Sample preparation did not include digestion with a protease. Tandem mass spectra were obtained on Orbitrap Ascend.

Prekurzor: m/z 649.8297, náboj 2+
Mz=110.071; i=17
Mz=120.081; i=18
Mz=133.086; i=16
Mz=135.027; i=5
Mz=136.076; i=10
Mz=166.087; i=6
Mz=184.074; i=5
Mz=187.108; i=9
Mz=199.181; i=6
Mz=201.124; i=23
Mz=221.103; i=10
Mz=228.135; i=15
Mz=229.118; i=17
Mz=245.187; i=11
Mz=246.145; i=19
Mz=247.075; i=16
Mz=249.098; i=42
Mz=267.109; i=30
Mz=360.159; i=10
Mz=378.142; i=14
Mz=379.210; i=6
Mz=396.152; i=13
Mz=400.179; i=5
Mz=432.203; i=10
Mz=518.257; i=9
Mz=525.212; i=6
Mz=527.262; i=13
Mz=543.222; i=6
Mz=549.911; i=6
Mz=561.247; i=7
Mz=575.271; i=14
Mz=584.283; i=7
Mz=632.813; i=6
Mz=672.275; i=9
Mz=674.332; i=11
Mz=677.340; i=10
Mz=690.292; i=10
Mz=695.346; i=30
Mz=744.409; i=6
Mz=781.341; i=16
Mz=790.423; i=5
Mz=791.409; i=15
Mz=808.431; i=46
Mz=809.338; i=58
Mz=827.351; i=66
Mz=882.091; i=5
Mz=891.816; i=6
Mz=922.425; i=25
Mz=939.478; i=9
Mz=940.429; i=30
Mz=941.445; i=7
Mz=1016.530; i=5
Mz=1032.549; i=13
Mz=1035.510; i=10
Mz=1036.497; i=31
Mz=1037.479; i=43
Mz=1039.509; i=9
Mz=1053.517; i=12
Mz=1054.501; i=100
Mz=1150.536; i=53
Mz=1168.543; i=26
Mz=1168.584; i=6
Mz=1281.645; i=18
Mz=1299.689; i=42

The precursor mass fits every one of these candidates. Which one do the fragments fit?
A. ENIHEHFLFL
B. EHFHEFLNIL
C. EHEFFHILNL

Candidate C.

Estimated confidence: firm, 99%
Fragment matches:
imm(H) 110.071
imm(F) 120.081
y(2)-H2O 228.135
y(2)-NH3 229.118
y(2) 246.145
b(2)-H2O 249.098
b(2) 267.109
b(3)-H2O 378.142
b(3) 396.152
FFH internal 432.203
b(8)-H2O++ 518.257
b(4)-H2O 525.212
b(8)++ 527.262
b(4) 543.222
HEFF internal 561.247
b(9)++ 584.283
b(5)-H2O 672.275
b(5) 690.292
b(6)-H2O 809.338
b(6) 827.351
b(7)-H2O 922.425
b(7) 940.429
y(8) 1032.549
b(8)-H2O 1035.510
b(8) 1053.517
b(9)-NH3 1150.536